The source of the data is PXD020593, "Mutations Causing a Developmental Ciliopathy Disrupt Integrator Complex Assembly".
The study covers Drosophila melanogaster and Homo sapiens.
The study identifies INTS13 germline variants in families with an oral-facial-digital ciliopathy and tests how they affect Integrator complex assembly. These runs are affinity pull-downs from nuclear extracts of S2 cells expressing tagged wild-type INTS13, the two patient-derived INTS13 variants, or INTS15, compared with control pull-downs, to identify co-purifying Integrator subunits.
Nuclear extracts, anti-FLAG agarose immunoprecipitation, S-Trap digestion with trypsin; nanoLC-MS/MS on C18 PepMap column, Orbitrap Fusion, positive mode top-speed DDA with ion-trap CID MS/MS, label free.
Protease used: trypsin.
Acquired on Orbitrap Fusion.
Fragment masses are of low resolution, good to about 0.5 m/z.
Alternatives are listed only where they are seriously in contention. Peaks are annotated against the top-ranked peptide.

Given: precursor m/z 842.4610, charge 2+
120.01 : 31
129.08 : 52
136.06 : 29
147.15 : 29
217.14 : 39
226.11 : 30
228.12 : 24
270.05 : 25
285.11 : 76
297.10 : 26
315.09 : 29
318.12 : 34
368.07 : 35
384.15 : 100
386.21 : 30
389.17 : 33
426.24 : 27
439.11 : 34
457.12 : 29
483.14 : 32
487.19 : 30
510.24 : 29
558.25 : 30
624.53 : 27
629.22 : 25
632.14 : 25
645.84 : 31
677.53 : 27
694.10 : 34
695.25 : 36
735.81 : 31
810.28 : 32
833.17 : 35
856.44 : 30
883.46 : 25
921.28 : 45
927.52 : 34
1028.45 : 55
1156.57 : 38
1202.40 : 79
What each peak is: 487.19 = y4; 558.25 = y5; 629.22 = y6; 856.44 = y8; 927.52 = y9; 1028.45 = y10; 1156.57 = y11; 735.81 = y15++; 315.09 = b4; 386.21 = b5; 457.12 = b6; 285.11 = y2-H2O; 297.10 = b4-H2O; 368.07 = b5-H2O; 439.11 = b6-H2O; 510.24 = b7-H2O; 833.17 = prec-H2O++
Putative peptide: AAATAAAQTANLAAALQR
Est. probability: 99%
Calculated monoisotopic mass: 1682.9064 Da; Precursor error: +0.6 ppm; Share of listed intensity explained: 41%; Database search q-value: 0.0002; Precursor neutral mass: 1682.907 Da; Residues whose order the peaks leave open: N11-L12, A15-R18